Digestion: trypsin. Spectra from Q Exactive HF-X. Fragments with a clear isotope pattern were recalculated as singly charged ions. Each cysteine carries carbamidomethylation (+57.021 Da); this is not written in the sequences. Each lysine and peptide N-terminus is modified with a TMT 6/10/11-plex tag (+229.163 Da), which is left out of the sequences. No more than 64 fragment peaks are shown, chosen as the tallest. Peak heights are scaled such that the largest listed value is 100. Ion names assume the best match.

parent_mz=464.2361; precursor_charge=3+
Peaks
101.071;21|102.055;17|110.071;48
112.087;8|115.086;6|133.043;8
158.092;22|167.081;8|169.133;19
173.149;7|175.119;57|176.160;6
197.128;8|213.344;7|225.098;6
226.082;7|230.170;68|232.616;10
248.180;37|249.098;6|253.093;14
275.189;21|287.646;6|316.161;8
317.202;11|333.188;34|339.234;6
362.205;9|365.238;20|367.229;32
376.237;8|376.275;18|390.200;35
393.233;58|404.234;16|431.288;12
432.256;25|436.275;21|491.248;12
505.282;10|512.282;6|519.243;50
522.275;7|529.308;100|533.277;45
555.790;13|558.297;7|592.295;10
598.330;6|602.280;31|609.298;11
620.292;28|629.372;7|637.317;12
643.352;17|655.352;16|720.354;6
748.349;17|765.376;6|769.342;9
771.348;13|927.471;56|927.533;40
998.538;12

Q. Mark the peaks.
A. 175.119 (y1 +R), 333.188 (y3 +SA), 432.256 (y4 +V), 529.308 (y5 +P), 643.352 (y6 +N), 390.200 (b1 +C), 519.243 (b2 +E), 620.292 (b3 +T), 748.349 (b4 +Q), 158.092 (y1-NH3), 316.161 (y3-NH3), 512.282 (y5-NH3), 602.280 (b3-H2O), 362.205 (a1), 491.248 (a2), 592.295 (a3), 720.354 (a4), 101.071 (imm Q), 102.055 (imm E), 112.087 (imm R-NH3), 133.043 (imm C(cam)), 230.170 (tag ion)

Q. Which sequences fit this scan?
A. CETQNPVSAR
Est. probability: 0.99
Competing matches: none

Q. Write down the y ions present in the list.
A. y1, y3, y4, y5 and y6.